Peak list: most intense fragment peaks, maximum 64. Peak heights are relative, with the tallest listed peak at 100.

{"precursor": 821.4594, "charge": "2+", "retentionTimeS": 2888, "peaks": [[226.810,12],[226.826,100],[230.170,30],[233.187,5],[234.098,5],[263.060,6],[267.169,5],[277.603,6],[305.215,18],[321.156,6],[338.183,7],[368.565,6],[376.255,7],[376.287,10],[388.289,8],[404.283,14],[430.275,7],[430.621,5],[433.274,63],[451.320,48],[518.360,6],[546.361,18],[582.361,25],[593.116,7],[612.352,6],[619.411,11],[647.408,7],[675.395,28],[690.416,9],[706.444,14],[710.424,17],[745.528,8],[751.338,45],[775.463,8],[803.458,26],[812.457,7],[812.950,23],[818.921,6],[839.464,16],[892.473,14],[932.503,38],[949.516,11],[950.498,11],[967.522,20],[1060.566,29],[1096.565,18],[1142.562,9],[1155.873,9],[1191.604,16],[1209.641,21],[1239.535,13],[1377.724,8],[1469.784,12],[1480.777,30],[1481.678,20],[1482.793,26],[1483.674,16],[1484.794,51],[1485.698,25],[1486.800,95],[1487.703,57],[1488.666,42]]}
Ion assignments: 451.320 is y(1) | 582.361 is y(2) | 710.424 is y(3) | 839.464 is y(4) | 967.522 is y(5) | 1096.565 is y(6) | 1209.641 is y(7) | 433.274 is b(1) | 546.361 is b(2) | 675.395 is b(3) | 803.458 is b(4) | 932.503 is b(5) | 1060.566 is b(6) | 1191.604 is b(7) | 949.516 is y(5)-H2O | 950.498 is y(5)-NH3 | 518.360 is a(2) | 647.408 is a(3) | 775.463 is a(4) | 812.457 is p-H2O++ | 812.950 is p-NH3++ | 305.215 is whole tag
Candidates, best first:
  (tmtpro)-QLEQEQMK(tmtpro) (confidence 0.99)
Modified residues: a TMTpro tag on the N-terminus and a TMTpro tag on K8
Chemical formula: C58[13C]14H122N14[15N]4O22S
Share of listed intensity explained: 38%
Backbone bonds with an ion: 7 of 7
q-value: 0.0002
Observed mass: 1640.904 Da
Stretches of unproven order: none
Looks chimeric with: (tmtpro)-VSQASDSYYYR, charge 2, m/z 821.90; its peaks: 338.183 is y(2) | 690.416 is b(4) | 751.338 is y(5) | 892.473 is b(6) | 1142.562 is b(8) | 1239.535 is y(10)

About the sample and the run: The protease here was trypsin. Measured on Orbitrap Fusion Lumos.